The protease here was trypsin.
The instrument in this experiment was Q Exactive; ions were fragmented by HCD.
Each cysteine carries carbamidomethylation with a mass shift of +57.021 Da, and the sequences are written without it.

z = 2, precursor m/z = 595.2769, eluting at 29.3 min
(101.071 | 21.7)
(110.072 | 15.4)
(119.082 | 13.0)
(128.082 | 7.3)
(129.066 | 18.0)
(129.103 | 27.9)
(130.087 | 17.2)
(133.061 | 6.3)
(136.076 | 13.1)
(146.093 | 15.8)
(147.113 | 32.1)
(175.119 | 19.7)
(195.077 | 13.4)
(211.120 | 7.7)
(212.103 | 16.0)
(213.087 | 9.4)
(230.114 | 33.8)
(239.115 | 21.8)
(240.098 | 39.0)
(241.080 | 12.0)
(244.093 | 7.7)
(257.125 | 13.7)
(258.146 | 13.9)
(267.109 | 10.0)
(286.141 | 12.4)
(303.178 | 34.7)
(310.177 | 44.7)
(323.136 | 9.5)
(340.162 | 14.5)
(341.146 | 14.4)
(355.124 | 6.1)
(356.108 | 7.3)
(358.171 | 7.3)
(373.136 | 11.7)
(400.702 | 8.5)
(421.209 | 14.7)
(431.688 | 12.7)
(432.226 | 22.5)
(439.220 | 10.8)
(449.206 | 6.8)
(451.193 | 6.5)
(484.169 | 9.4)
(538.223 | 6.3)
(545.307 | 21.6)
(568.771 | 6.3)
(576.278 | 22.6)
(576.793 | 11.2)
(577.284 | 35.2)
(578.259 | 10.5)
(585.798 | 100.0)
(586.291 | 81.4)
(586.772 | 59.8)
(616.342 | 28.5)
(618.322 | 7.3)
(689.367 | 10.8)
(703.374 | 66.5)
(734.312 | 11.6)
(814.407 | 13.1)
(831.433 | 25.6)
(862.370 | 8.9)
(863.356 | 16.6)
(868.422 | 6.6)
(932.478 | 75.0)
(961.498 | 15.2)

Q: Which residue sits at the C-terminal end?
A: Lysine, written K.

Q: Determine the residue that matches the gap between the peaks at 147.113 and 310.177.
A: Observed 163.064, residue mass 163.063, matched to tyrosine (Y).

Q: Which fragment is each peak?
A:
m/z 147.113: y1
m/z 310.177: y2
m/z 439.220: y3
m/z 576.278: y4
m/z 689.367: y5
m/z 373.136: b3
m/z 129.103: y1-H2O
m/z 130.087: y1-NH3
m/z 421.209: y3-H2O
m/z 400.702: y6-NH3++
m/z 240.098: b2-H2O
m/z 241.080: b2-NH3
m/z 355.124: b3-H2O
m/z 356.108: b3-NH3
m/z 484.169: b4-NH3
m/z 734.312: b6-NH3
m/z 862.370: b7-H2O
m/z 863.356: b7-NH3
m/z 431.688: b7-H2O++
m/z 101.071: a1
m/z 230.114: a2
m/z 110.072: imm(H)
m/z 136.076: imm(Y)

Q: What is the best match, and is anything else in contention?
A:
1) QEDQLHEYK 99%
Apparently also in the isolation window: QQTQSALEQR, 2+, precursor 594.80. Ions: y1 175.119, b2 257.125, y2 303.178, b3 358.171, y4 545.307, y5 616.342, y6 703.374, y7 831.433, y8 932.478